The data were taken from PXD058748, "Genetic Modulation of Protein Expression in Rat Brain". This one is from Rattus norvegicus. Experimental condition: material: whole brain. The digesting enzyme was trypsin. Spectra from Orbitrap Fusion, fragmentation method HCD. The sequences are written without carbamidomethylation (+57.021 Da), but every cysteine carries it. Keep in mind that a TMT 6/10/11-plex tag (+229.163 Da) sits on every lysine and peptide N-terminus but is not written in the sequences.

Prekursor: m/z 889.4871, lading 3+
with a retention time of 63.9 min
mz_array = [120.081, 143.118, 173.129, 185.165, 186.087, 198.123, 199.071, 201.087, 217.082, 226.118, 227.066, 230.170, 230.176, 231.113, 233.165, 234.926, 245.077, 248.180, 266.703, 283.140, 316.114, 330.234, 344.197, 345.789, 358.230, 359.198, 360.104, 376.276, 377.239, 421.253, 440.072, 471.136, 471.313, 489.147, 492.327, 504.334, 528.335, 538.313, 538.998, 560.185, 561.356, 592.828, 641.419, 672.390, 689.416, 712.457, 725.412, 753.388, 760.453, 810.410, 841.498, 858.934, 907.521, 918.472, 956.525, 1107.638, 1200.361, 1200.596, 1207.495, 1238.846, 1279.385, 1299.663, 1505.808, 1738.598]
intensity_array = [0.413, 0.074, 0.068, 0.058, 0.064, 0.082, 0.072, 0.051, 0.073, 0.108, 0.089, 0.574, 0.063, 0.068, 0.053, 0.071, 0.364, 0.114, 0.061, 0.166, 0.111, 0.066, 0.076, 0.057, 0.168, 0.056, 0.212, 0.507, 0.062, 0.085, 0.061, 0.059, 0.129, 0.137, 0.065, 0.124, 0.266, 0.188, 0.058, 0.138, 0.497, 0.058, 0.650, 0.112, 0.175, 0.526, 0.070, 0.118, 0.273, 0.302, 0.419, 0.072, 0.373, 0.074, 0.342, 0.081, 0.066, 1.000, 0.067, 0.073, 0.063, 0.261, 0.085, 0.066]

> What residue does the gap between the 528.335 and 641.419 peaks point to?
Peak-to-peak difference 113.084; matches leucine or isoleucine (L/I), residue mass 113.084.

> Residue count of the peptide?
Number of residues: 20.

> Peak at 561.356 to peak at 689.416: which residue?
That is a gap of 128.060, so it matches glutamine (Q) (residue mass 128.059).

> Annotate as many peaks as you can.
| m/z | ion |
|---|---|
| 376.276 | y1 |
| 504.334 | y2 |
| 561.356 | y3 |
| 689.416 | y4 |
| 760.453 | y5 |
| 907.521 | y6 |
| 1107.638 | y8 |
| 358.230 | b1 |
| 471.313 | b2 |
| 528.335 | b3 |
| 641.419 | b4 |
| 712.457 | b5 |
| 841.498 | b6 |
| 956.525 | b7 |
| 1200.596 | b9 |
| 1299.663 | b10 |
| 672.390 | y4-NH3 |
| 725.412 | y11-NH3^2+ |
| 330.234 | a1 |
| 186.087 | QG internal |
| 201.087 | AE internal |
| 217.082 | ED-CO internal |
| 227.066 | ED-H2O internal |
| 245.077 | ED internal |
| 316.114 | AED internal |
| 360.104 | DED internal |
| 489.147 | EDED internal |
| 120.081 | imm. F |
| 230.170 | tag ion |

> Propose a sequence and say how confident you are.
QLGLAEDEDVLFTVFAQGQK 0.99

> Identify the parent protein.
Plexin-A1 (Plxna1, A0A8I6AGW9), residues 426 to 445.

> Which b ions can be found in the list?
b1, b2, b3, b4, b5, b6, b7, b9 and b10.